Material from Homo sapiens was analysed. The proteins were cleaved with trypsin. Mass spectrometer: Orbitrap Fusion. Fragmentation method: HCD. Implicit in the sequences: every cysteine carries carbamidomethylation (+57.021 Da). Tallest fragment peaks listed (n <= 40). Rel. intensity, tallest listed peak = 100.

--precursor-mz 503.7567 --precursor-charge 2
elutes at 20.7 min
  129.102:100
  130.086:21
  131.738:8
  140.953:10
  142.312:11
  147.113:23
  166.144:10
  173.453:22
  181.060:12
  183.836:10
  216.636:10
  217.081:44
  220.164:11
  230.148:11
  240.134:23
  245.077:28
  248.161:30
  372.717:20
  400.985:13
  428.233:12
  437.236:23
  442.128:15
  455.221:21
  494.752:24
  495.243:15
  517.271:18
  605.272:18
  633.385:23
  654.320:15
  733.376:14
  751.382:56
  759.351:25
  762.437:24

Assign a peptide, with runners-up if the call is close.
DEEKKETK
Certainty: confident, 98%

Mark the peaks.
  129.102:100 y(1)-H2O+
  130.086:21 y(1)-NH3+
  131.738:8 unknown
  140.953:10 unknown
  142.312:11 unknown
  147.113:23 y(1)+
  166.144:10 unknown
  173.453:22 unknown
  181.060:12 unknown
  183.836:10 unknown
  216.636:10 unknown
  217.081:44 a(2)+
  220.164:11 unknown
  230.148:11 y(2)-H2O+
  240.134:23 unknown
  245.077:28 b(2)+
  248.161:30 y(2)+
  372.717:20 y(6)-H2O++
  400.985:13 unknown
  428.233:12 unknown
  437.236:23 y(7)-H2O++
  442.128:15 unknown
  455.221:21 unknown
  494.752:24 precursor-H2O++
  495.243:15 precursor-NH3++
  517.271:18 unknown
  605.272:18 unknown
  633.385:23 unknown
  654.320:15 unknown
  733.376:14 unknown
  751.382:56 unknown
  759.351:25 b(6)+
  762.437:24 y(6)+

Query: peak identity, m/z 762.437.
That peak, m/z 762.437, is y(6)+: the last 6 residues (EKKETK), charge 1+.

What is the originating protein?
U4/U6.U5 small nuclear ribonucleoprotein 27 kDa protein (SNRNP27, Q8WVK2), residues 72 to 79.